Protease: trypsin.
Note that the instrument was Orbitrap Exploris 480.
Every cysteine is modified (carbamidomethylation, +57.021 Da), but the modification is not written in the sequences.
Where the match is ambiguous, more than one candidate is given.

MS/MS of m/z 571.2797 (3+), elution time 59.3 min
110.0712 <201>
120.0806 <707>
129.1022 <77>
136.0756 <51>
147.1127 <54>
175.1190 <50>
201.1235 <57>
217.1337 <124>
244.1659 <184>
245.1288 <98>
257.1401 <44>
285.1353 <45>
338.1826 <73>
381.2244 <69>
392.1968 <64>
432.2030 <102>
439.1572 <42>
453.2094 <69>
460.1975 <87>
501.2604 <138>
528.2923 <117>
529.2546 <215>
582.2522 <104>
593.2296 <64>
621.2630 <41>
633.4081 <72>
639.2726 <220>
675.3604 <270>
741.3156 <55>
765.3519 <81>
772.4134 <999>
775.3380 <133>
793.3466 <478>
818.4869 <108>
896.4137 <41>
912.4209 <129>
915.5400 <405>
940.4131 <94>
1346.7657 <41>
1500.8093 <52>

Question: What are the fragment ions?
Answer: 110.0712 = immonium H; 120.0806 = immonium F; 129.1022 = y1-H2O; 147.1127 = y1; 201.1235 = b2; 217.1337 = internal-FP-CO; 244.1659 = y2; 245.1288 = internal-FP; 257.1401 = internal-FH-CO; 285.1353 = internal-FH; 338.1826 = b3; 381.2244 = y3; 392.1968 = internal-FPF; 432.2030 = internal-FFH; 439.1572 = internal-HDEG; 453.2094 = b4; 528.2923 = y4; 529.2546 = internal-PFFH; 582.2522 = b5; 621.2630 = b6-H2O; 639.2726 = b6; 675.3604 = y5; 765.3519 = a8; 772.4134 = y6; 775.3380 = b8-H2O; 793.3466 = b8; 912.4209 = a9; 940.4131 = b9

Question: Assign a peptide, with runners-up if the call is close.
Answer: SLHDEGPGFPFFHPK
Estimated confidence: secure, 99%
Competing matches: none in contention

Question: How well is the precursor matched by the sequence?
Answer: Calculated m/z 571.2791 implies an error of +1.1 ppm.